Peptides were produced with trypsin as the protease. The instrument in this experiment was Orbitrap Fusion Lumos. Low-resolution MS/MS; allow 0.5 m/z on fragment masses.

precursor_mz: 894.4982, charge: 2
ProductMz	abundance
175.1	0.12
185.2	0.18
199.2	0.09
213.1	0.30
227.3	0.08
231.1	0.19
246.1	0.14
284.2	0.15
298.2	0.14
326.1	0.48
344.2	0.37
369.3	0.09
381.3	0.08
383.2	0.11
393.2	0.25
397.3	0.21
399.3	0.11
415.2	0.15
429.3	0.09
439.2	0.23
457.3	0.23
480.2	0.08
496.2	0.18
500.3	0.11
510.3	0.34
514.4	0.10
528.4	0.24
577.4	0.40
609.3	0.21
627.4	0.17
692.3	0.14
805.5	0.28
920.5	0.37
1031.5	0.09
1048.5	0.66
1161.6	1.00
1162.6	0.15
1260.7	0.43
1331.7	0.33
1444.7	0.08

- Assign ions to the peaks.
  - 175.1: y1
- 246.1: y2
- 393.2: y3
- 577.4: y5
- 692.3: y6
- 805.5: y7
- 920.5: y8
- 1048.5: y9
- 1161.6: y10
- 1260.7: y11
- 1331.7: y12
- 1444.7: y13
- 231.1: b2
- 344.2: b3
- 457.3: b4
- 528.4: b5
- 627.4: b6
- 1031.5: y9-NH3
- 213.1: b2-H2O
- 326.1: b3-H2O
- 439.2: b4-H2O
- 510.3: b5-H2O
- 609.3: b6-H2O
- 429.3: a4
- 500.3: a5
- 1162.6: y10 M+1

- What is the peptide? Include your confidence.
  * ETILAVLQDLDALFAR	secure

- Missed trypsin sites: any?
  There are none.